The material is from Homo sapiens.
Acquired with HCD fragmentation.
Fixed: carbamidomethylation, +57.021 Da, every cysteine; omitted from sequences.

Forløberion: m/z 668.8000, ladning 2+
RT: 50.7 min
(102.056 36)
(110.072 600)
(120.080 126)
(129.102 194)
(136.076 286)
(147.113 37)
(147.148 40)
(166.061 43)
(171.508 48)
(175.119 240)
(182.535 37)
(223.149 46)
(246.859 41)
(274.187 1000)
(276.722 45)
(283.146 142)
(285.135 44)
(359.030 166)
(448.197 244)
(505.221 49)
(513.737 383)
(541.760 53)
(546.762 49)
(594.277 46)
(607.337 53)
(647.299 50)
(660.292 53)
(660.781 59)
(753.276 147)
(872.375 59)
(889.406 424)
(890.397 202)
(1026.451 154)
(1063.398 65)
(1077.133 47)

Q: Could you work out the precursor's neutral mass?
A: First m/z − 1.00728, then × 2: 1335.585 Da.

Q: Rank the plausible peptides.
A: YFHNQEEN[Deamidated]VR [0.99]

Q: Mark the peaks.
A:
* 175.119 = y1
* 274.187 = y2
* 647.299 = y5
* 889.406 = y7
* 1026.451 = y8
* 513.737 = y8(2+)
* 448.197 = b3
* 1063.398 = b8
* 872.375 = y7-NH3
* 505.221 = y8-NH3(2+)
* 283.146 = a2
* 660.292 = parent-NH3(2+)
* 285.135 = int(FH)
* 102.056 = imm(E)
* 110.072 = imm(H)
* 120.080 = imm(F)
* 136.076 = imm(Y)

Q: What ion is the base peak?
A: Ion: y2. m/z: 274.187. Corresponds to the last 2 residues (VR), charge 1+.

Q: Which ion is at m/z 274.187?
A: The peak at m/z 274.187 is the ion y2, which here means the last 2 residues (VR), charge 1+.

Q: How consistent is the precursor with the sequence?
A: The computed m/z is 668.7995; the error is therefore +0.8 ppm.

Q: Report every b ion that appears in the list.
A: b3 and b8.